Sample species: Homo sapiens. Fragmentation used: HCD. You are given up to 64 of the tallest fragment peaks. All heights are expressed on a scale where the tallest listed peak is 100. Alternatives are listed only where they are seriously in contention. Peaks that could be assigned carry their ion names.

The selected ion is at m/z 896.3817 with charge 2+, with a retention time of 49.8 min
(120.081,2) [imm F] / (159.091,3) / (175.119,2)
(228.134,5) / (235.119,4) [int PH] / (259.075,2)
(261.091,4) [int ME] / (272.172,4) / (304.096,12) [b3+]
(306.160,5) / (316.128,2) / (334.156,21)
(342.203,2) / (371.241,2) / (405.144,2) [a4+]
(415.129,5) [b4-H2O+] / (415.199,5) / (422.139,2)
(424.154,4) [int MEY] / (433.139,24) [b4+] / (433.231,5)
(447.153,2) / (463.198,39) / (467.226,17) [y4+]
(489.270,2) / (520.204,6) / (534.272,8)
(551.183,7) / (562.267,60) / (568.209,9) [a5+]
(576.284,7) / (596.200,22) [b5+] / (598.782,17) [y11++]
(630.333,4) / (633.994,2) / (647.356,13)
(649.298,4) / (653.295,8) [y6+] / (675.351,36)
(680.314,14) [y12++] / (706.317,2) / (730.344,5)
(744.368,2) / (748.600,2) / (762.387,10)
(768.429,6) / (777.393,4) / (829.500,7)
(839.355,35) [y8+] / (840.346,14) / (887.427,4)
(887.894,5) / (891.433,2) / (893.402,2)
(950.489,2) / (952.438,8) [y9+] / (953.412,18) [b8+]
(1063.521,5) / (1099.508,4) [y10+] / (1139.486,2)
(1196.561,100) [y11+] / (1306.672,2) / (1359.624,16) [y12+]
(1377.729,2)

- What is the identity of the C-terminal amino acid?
  D, aspartate.

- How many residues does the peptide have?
  Its length is 16 residues.

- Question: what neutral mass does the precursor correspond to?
  Neutral mass = 2 × (m/z − 1.00728) = 1790.749 Da.

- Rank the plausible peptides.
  {"DGMEYPFIGEGEPHVD": 0.99}

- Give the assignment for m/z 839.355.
  The ion observed at m/z 839.355 is y8+. It represents the last 8 residues (GEGEPHVD), charge 1+.

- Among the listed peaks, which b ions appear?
  b3, b4, b5 and b8.